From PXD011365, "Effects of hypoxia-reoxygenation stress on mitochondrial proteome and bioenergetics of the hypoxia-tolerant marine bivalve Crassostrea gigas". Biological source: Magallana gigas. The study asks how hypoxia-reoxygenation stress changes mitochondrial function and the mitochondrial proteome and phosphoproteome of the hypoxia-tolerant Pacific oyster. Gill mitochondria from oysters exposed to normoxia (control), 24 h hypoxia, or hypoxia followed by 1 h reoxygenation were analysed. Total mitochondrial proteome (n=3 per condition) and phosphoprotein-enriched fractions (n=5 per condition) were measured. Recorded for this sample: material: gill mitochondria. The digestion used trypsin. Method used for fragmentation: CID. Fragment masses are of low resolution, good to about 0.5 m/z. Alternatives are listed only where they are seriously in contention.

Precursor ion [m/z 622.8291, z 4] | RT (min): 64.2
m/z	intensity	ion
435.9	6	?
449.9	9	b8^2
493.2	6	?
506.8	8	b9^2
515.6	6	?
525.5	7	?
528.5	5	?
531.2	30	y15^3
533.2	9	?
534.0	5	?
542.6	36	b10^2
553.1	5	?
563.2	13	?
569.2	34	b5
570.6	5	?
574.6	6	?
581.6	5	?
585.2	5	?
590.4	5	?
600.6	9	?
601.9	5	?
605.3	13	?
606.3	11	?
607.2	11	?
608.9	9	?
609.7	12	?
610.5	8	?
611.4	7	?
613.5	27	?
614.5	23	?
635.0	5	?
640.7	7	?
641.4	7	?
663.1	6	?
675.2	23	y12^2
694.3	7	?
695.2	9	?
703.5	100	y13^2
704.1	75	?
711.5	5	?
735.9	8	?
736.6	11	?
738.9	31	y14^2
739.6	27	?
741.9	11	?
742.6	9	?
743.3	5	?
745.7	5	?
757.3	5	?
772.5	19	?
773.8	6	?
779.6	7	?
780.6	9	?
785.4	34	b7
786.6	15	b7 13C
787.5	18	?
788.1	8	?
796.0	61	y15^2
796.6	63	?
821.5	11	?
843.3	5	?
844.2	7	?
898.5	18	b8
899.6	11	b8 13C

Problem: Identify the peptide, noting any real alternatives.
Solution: KLDLVSEINAGNSPDAVFEDVKK, confident, 99%

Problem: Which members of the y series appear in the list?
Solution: y12, y13, y14 and y15.

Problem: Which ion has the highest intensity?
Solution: m/z: 703.5 | Ion: y13^2 | Description: the last 13 residues (GNSPDAVFEDVKK), charge 2+

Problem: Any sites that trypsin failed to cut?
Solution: 2, C-terminal to K1 and K22.

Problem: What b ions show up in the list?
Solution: b5, b7, b8, b9 and b10.